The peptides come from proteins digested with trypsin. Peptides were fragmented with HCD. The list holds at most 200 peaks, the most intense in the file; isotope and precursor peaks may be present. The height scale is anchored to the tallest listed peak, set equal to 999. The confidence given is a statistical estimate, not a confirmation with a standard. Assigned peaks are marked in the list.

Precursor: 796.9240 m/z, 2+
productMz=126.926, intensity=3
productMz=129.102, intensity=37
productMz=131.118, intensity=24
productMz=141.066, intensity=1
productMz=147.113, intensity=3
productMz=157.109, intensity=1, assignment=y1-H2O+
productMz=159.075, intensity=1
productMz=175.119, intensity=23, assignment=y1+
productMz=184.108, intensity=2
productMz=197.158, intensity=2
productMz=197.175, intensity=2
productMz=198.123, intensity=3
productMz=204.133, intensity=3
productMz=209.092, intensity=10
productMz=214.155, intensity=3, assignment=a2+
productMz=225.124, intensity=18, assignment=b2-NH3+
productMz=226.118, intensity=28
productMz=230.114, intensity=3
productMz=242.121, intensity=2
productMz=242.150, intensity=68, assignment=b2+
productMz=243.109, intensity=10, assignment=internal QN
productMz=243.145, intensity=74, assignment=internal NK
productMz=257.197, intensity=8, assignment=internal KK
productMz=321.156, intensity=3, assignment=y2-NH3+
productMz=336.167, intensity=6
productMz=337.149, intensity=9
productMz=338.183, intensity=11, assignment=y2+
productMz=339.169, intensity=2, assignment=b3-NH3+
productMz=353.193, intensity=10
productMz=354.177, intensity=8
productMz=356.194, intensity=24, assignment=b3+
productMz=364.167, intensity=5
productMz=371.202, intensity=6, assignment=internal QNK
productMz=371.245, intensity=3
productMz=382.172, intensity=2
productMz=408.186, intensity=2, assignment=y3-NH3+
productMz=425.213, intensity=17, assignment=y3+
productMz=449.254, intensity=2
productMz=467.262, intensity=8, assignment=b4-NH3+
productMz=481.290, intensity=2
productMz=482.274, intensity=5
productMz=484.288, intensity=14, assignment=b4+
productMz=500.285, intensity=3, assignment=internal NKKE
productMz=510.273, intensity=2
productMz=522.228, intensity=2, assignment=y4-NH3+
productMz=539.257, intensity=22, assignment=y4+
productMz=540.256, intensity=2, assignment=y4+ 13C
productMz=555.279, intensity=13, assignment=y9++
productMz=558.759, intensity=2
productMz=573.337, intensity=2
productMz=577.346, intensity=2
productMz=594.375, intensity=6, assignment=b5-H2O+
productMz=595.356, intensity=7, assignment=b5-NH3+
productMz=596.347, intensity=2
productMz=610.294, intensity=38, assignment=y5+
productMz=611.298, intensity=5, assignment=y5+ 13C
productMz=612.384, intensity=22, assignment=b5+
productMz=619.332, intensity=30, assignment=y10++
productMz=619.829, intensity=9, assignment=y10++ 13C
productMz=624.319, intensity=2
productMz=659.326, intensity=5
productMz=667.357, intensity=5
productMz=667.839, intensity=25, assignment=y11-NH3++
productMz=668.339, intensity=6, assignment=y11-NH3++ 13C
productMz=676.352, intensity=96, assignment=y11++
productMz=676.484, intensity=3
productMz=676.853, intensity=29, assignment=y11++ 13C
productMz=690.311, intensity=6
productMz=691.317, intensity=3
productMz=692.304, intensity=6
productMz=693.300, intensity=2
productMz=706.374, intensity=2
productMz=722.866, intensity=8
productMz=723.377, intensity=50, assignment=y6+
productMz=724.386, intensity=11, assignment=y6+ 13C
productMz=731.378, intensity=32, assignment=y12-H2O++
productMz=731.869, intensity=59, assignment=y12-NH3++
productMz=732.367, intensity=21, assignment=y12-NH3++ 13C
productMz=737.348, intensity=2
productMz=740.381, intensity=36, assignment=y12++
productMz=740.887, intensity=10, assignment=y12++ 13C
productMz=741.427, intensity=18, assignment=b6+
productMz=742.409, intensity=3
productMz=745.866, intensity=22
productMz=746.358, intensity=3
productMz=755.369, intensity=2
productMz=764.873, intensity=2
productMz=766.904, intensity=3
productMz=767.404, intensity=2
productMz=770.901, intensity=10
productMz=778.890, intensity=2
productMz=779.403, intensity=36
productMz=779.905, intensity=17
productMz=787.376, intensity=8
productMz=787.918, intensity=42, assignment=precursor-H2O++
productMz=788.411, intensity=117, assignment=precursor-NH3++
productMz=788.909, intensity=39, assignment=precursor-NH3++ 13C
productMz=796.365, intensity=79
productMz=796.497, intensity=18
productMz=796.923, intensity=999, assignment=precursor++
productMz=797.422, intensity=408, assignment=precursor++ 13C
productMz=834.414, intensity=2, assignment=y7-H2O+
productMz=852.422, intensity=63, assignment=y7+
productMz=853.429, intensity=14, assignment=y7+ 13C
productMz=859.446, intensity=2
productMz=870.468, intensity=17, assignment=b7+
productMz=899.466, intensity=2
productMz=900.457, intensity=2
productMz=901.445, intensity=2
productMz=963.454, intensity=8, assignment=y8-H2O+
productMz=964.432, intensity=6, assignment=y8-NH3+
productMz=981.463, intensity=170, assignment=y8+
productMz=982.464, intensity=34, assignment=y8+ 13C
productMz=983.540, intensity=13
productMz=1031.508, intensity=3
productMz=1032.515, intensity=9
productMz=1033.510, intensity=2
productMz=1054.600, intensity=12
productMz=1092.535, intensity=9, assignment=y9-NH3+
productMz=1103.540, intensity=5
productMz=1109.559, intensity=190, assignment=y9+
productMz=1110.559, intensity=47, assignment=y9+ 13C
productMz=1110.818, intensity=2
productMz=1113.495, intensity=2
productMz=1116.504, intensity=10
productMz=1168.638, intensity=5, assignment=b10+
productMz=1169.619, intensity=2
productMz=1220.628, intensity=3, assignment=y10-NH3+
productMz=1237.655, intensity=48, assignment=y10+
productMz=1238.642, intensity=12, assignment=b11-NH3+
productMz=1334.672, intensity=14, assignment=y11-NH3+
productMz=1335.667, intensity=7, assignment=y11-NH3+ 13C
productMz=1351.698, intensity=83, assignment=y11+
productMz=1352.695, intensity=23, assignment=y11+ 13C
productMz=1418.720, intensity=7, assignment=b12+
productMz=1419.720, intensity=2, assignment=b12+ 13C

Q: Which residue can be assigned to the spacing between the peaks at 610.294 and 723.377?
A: For a gap of 113.083, the match is leucine or isoleucine (L/I), with residue mass 113.084.

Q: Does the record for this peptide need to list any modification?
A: No reportable modification.

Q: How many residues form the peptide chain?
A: Its length is 13 residues.

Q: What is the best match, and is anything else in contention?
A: IQNKKEELANSYR
Estimated confidence: near certain, 99%
Also possible: none close

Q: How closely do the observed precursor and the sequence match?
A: The error is +1.0 ppm, given a calculated m/z of 796.9232.

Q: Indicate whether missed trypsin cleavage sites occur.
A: 2, namely after K4 and K5.